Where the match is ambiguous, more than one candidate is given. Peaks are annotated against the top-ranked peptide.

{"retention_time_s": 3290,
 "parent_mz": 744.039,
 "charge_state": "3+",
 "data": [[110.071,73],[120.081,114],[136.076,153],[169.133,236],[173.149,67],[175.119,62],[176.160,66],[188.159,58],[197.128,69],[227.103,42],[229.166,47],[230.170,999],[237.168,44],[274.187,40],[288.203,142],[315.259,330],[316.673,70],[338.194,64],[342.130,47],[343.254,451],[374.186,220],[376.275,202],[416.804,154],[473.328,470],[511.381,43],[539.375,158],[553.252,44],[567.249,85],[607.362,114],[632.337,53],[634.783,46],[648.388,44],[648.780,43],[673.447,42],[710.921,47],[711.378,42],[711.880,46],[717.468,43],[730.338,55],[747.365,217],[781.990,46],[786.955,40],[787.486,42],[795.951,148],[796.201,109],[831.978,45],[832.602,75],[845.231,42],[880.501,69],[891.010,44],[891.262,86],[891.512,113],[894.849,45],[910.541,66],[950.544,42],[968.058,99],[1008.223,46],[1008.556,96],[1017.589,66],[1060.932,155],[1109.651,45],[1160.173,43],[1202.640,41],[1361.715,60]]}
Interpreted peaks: 376.275 y1, 473.328 y2, 237.168 y2²⁺, 673.447 y4, 787.486 y5, 632.337 b3, 316.673 b3²⁺, 747.365 b4, 374.186 b4²⁺, 567.249 b7²⁺, 648.780 b8²⁺, 730.338 b4-NH3, 342.130 internal DPE, 120.081 immonium F, 136.076 immonium Y, 230.170 whole tag
Hits:
1. (+229.16)-RMDDPEC(+57.02)YFNSLPK(+229.16) (confidence 99%)
Backbone bonds with an ion: 8 of 13
From protein: Kynurenine--oxoglutarate transaminase 3 (Kyat3, Q71RI9)
Organism: Mus musculus

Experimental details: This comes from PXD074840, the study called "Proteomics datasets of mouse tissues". Species: Mus musculus. The sample: strain: C57BL/6N; sex: male and female mixed in TMT set. The digest was prepared with trypsin. Instrument used: Orbitrap Exploris 240. Fragmentation used: HCD.